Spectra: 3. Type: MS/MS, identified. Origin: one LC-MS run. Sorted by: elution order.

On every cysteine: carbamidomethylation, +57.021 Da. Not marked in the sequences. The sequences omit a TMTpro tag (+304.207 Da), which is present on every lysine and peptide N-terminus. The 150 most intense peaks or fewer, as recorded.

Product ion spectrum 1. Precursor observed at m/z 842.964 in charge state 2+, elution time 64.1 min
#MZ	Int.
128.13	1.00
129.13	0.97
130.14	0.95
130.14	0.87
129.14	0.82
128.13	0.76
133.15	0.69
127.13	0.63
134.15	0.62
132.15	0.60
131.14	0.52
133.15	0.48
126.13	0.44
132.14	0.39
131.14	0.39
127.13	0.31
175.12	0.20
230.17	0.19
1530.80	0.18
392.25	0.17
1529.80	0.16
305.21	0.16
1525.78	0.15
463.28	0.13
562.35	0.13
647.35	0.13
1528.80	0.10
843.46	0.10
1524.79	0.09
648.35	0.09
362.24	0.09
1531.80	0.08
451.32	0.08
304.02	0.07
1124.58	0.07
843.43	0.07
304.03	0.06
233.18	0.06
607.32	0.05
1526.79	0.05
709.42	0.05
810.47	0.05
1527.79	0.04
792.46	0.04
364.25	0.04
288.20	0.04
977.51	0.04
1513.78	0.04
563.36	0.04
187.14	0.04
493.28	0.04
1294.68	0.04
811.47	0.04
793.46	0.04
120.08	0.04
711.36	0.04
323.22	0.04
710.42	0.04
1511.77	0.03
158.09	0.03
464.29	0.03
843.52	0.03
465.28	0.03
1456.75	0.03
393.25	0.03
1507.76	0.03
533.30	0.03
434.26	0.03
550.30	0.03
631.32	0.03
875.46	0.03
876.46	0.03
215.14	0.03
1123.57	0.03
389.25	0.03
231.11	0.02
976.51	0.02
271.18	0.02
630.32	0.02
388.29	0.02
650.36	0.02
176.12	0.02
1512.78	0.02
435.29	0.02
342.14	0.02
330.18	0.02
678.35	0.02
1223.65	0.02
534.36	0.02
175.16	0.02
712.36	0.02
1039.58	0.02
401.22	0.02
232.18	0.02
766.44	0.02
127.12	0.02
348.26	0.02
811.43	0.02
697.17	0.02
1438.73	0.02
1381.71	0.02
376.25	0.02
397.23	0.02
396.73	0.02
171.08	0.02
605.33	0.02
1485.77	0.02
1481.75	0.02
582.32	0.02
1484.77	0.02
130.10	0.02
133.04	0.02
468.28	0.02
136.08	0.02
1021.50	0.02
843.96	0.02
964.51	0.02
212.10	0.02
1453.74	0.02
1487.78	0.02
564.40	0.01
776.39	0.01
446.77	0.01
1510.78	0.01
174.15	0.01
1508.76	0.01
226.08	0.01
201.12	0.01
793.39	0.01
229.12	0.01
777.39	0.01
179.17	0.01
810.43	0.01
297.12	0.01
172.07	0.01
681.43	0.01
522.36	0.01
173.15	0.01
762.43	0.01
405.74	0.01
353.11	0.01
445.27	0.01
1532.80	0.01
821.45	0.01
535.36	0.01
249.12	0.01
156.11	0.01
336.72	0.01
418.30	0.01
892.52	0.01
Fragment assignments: y1 +R = 175.12, y2 +I = 288.20, y3 +T = 389.25, y5 +GS = 533.30, y6 +N = 647.35, y7 +E = 776.39, y8 +V = 875.46, y9 +T = 976.51, y10 +F = 1123.57, b1 +S = 392.25, b2 +A = 463.28, b3 +V = 562.35, b4 +F = 709.42, b5 +T = 810.47, y1-NH3 = 158.09, y2-NH3 = 271.18, y6-NH3 = 630.32, b2-H2O = 445.27, b5-H2O = 792.46, a1 = 364.25, a2 = 435.29, a3 = 534.36, a4 = 681.43, F immonium = 120.08, whole tag = 305.21, reporter ion = 126.13, reporter ion = 127.12, reporter ion = 127.13, reporter ion = 127.13, reporter ion = 128.13, reporter ion = 128.13, reporter ion = 129.13, reporter ion = 129.14, reporter ion = 130.14, reporter ion = 130.14, reporter ion = 131.14, reporter ion = 131.14, reporter ion = 132.14, reporter ion = 132.15, reporter ion = 133.15, reporter ion = 133.15, reporter ion = 134.15, y1 13C = 176.12, b1 13C = 393.25, b2 13C = 464.29, a3 13C = 535.36, b3 13C = 563.36, y6 13C = 648.35, b4 13C = 710.42, y7 13C = 777.39, b5-H2O 13C = 793.46, b5 13C = 811.47, y8 13C = 876.46
Candidates:
1) SAVFTVENGSTIR (secure)

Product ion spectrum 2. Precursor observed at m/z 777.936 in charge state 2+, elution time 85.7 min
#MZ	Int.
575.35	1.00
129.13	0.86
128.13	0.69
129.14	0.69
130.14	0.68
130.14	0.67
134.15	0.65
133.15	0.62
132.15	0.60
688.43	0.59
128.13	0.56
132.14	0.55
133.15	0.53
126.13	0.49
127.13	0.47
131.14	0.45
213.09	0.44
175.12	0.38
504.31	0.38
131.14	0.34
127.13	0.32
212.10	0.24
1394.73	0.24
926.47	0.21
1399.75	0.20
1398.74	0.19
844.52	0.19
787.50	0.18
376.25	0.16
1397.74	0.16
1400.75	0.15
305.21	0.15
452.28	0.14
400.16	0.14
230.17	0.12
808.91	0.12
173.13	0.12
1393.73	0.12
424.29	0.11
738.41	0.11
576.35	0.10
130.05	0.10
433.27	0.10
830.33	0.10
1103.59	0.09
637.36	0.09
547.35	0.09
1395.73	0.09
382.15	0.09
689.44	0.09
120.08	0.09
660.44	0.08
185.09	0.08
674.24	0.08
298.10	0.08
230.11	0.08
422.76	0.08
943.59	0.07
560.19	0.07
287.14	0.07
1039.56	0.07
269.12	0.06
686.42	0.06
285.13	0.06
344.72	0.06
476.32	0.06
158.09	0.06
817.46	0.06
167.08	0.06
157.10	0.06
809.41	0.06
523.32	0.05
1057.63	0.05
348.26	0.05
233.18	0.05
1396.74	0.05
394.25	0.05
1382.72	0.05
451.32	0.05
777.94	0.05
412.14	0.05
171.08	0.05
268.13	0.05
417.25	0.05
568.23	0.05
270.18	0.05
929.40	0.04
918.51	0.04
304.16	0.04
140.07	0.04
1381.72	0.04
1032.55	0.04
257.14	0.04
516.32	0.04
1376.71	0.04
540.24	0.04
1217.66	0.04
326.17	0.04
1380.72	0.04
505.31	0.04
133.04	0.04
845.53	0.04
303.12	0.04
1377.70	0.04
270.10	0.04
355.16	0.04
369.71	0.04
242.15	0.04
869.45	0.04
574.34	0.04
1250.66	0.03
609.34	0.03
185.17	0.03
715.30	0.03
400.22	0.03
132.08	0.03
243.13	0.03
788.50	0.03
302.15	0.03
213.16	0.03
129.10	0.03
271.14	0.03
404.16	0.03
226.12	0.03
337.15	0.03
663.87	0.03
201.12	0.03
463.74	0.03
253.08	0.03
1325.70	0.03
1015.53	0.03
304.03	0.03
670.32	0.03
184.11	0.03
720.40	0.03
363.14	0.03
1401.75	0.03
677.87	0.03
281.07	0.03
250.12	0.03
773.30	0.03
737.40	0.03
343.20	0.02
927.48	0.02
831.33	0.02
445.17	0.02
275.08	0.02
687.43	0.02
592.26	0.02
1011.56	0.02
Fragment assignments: y1 +R = 175.12, y2 +E = 304.16, y3 +I = 417.25, y4 +V = 516.32, y6 +GL = 686.42, y7 +M = 817.46, y8 +T = 918.51, y9 +N = 1032.55, y10 +A = 1103.59, b1 +F = 452.28, b2 +A = 523.32, b3 +N = 637.36, b4 +T = 738.41, b5 +M = 869.45, b6 +G = 926.47, b7 +L = 1039.56, y1-NH3 = 158.09, y2-NH3 = 287.14, y3-NH3 = 400.22, y9-NH3 = 1015.53, b4-H2O = 720.40, a1 = 424.29, a7 = 1011.56, precursor++ = 777.94, F immonium = 120.08, whole tag = 305.21, reporter ion = 126.13, reporter ion = 127.13, reporter ion = 127.13, reporter ion = 128.13, reporter ion = 128.13, reporter ion = 129.13, reporter ion = 129.14, reporter ion = 130.14, reporter ion = 130.14, reporter ion = 131.14, reporter ion = 131.14, reporter ion = 132.14, reporter ion = 132.15, reporter ion = 133.15, reporter ion = 133.15, reporter ion = 134.15, y6 13C = 687.43, b6 13C = 927.48
Candidates:
1) FANTMGLVIER (secure)

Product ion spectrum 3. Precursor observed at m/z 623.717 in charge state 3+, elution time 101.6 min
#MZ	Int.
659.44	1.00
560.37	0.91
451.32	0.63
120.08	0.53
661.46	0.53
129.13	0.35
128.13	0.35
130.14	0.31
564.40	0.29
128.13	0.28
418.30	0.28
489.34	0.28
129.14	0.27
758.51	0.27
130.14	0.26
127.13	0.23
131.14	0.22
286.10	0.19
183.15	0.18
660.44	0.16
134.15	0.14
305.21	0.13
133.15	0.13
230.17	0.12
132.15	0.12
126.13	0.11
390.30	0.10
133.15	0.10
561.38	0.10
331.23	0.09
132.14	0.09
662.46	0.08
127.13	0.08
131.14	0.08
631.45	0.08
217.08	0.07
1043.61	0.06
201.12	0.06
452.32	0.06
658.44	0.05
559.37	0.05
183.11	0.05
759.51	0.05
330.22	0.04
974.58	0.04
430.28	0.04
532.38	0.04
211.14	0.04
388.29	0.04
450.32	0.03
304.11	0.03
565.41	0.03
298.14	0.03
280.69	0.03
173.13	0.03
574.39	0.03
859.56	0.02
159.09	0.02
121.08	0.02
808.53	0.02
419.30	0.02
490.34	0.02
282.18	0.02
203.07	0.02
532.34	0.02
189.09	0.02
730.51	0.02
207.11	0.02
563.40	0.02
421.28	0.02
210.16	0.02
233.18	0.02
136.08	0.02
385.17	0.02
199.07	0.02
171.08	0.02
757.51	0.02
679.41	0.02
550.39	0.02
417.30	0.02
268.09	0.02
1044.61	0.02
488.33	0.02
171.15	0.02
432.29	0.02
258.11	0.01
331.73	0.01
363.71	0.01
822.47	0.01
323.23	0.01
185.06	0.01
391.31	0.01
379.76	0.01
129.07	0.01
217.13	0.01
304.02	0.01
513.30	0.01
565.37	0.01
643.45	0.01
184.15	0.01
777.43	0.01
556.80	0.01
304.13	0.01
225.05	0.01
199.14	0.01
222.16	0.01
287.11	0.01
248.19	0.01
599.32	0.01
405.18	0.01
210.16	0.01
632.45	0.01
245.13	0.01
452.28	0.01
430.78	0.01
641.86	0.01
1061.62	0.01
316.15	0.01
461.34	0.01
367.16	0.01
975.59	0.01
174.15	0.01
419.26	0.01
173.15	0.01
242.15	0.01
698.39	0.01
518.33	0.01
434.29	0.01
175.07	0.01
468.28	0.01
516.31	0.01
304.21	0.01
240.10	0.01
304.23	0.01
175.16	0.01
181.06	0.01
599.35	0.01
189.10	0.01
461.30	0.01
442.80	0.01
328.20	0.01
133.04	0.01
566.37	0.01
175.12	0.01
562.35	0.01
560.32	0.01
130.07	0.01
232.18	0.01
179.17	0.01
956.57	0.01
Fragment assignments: y1 +K = 451.32, y2 +L = 564.40, y3 +P = 661.46, y3++ = 331.23, y4 +F = 808.53, b1 +I = 418.30, b2 +A = 489.34, b3 +A = 560.37, b4 +V = 659.44, b5 +V = 758.51, b6 +T = 859.56, b7 +D = 974.58, b8 +S = 1061.62, y1-NH3 = 434.29, y3-H2O = 643.45, b7-H2O = 956.57, b8-H2O = 1043.61, a1 = 390.30, a2 = 461.34, a3 = 532.38, a4 = 631.45, a5 = 730.51, int VV-CO = 171.15, int VT-CO = 173.13, int DS-CO = 175.07, int VT-H2O = 183.11, int PL-CO = 183.15, int DS-H2O = 185.06, int TD-CO = 189.09, int TD-H2O = 199.07, int VV = 199.14, int VT = 201.12, int DS = 203.07, int PL = 211.14, int TD = 217.08, int FP-CO = 217.13, int AAV = 242.15, int FP = 245.13, int TDS-H2O = 286.10, int VTD-H2O = 298.14, int TDS = 304.11, int VTD = 316.15, F immonium = 120.08, whole tag = 305.21, reporter ion = 126.13, reporter ion = 127.13, reporter ion = 127.13, reporter ion = 128.13, reporter ion = 128.13, reporter ion = 129.13, reporter ion = 129.14, reporter ion = 130.14, reporter ion = 130.14, reporter ion = 131.14, reporter ion = 131.14, reporter ion = 132.14, reporter ion = 132.15, reporter ion = 133.15, reporter ion = 133.15, reporter ion = 134.15, F immonium 13C = 121.08, int PL-CO 13C = 184.15, int TDS-H2O 13C = 287.11, y3++ 13C = 331.73, a1 13C = 391.31, b1 13C = 419.30, y1 13C = 452.32, b2 13C = 490.34, b3 13C = 561.38, y2 13C = 565.41, a4 13C = 632.45, b4 13C = 660.44, y3 13C = 662.46, b5 13C = 759.51, b7 13C = 975.59, b8-H2O 13C = 1044.61
Candidates:
1) IAAVVTDSFPLK (secure)

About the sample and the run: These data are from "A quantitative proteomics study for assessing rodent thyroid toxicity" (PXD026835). organism=Rattus norvegicus. Sample conditions: strain: Wistar (RjHan:WI), male; material: liver; fraction: 1. Digestion of the proteins employed trypsin. Instrument and fragmentation method: Q Exactive HF, HCD.